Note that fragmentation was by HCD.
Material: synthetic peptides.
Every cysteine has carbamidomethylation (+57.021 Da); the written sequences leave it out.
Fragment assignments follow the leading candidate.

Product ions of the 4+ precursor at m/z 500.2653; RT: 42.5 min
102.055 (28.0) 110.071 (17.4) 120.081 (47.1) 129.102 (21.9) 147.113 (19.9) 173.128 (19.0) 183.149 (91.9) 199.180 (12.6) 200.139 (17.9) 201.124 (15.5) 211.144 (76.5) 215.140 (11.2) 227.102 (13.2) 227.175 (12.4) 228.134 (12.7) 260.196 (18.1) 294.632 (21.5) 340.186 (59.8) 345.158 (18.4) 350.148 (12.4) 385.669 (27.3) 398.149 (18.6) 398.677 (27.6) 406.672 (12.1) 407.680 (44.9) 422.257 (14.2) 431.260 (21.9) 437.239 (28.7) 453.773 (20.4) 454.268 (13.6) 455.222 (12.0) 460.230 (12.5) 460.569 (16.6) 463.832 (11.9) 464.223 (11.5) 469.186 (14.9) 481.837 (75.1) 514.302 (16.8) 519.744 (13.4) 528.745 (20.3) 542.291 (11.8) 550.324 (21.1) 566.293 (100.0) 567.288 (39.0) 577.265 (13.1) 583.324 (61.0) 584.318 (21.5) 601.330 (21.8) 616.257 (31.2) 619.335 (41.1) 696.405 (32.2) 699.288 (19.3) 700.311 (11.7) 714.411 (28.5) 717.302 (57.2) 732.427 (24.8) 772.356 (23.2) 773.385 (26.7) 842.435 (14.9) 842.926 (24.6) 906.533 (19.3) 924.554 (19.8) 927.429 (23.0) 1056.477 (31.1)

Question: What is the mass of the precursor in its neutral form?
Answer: 1997.032 Da, the result of (m/z minus 1.00728) times 4.

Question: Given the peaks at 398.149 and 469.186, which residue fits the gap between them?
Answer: The residue mass of alanine (A) is 71.037, which matches the gap of 71.037.

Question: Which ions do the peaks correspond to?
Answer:
ion	m/z
y1	147.113
y2	260.196
y4	431.260
y6	619.335
y7	732.427
b3	398.149
b4	469.186
b5	616.257
b6	717.302
b7^2+	407.680
b8	927.429
b8^2+	464.223
b9	1056.477
b9^2+	528.745
b10^2+	577.265
y1-H2O	129.102
y5-H2O	514.302
y6-H2O	601.330
y7-H2O	714.411
y9-H2O	924.554
b6-H2O	699.288
b6-H2O^2+	350.148
b7-H2O^2+	398.677
b8-H2O^2+	455.222
b9-H2O^2+	519.744
internal PLE	340.186
internal PLEP	437.239
internal PLEPL	550.324
E immonium	102.055
H immonium	110.071
F immonium	120.081

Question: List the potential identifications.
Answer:
1. MEHAFTPLEPLLSTGNLK | 99%

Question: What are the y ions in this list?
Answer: y1, y2, y4, y6 and y7.